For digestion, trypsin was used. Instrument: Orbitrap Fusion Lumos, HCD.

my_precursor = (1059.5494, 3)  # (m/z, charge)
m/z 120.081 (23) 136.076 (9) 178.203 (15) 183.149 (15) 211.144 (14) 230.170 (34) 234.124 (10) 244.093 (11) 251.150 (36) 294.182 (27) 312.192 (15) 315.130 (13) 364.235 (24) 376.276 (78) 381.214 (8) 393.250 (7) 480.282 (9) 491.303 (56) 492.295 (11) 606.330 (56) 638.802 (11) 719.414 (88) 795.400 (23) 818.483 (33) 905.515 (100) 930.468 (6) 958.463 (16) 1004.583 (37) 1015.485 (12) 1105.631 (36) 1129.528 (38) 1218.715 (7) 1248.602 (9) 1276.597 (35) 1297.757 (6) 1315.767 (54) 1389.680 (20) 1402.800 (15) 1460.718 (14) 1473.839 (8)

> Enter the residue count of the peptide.
It contains 27 residues.

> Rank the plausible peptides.
LHLQSTDYGNFLANEASPLTVSVIDDK(tmt)
Estimated confidence: confident

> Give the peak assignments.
{"905.515": "y6", "719.414": "y4", "376.276": "y1", "606.330": "y3", "491.303": "y2", "1315.767": "y10", "1129.528": "b10", "1004.583": "y7", "1105.631": "y8", "251.150": "b2", "1276.597": "b11", "230.170": "whole tag", "818.483": "y5", "294.182": "internal-PLT-H2O", "364.235": "b3", "120.081": "imm. F", "795.400": "b7", "1389.680": "b12", "958.463": "b8", "183.149": "internal-PL-CO", "1402.800": "y11", "312.192": "internal-PLT", "211.144": "internal-PL", "1460.718": "b13", "315.130": "internal-ANE", "1015.485": "b9", "638.802": "b11++", "244.093": "internal-NE", "492.295": "b4", "136.076": "imm. Y", "1248.602": "a11", "1473.839": "y12", "1218.715": "y9", "930.468": "a8", "1297.757": "y10-H2O"}

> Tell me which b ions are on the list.
b2, b3, b4, b7, b8, b9, b10, b11, b12 and b13.

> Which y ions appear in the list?
y1, y2, y3, y4, y5, y6, y7, y8, y9, y10, y11 and y12.